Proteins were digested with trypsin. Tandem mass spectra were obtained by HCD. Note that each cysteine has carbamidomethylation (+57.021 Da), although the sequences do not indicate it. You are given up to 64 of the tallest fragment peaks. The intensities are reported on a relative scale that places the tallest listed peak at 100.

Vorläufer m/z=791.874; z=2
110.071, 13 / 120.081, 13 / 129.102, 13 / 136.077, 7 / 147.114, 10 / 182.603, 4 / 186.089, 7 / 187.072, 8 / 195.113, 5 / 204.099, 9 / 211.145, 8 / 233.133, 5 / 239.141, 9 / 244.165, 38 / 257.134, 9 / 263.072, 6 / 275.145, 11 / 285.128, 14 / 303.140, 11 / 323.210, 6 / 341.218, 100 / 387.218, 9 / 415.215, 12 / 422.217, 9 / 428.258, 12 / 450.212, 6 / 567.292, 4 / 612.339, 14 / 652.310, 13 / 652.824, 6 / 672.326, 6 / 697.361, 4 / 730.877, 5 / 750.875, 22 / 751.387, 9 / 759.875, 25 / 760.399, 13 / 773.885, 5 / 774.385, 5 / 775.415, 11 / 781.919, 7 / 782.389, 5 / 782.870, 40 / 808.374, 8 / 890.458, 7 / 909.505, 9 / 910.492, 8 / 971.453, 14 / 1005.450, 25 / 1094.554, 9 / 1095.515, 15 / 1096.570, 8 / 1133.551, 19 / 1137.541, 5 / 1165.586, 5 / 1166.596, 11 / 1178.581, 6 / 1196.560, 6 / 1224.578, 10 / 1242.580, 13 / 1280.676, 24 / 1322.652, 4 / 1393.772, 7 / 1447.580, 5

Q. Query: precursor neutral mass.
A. Evaluating 2 × (m/z − 1.00728) gives 1581.733 Da.

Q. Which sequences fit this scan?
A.
* [+42.0106]-M[+15.9949]LFKDDYPSSPPK [very strong]

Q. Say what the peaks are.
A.
  147.11 y1
  244.17 y2
  341.22 y3
  428.26 y4
  612.34 y6
  775.42 y7
  1005.45 y9
  1133.55 y10
  697.36 y12++
  303.14 b2
  450.21 b3
  808.37 b6
  129.10 y1-H2O
  323.21 y3-H2O
  239.14 b2-CH4SO
  285.13 b2-H2O
  275.15 a2
  422.22 a3
  782.87 prec-H2O++
  195.11 int PP
  120.08 F immonium
  136.08 Y immonium

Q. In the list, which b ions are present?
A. b2, b3 and b6.

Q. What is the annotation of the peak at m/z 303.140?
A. m/z 303.140, ion b2, the first 2 residues (ML), charge 1+.

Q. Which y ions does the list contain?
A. y1, y2, y3, y4, y6, y7, y9, y10 and y12.

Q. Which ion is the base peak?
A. Peak m/z 341.218 -> y3: the last 3 residues (PPK), charge 1+.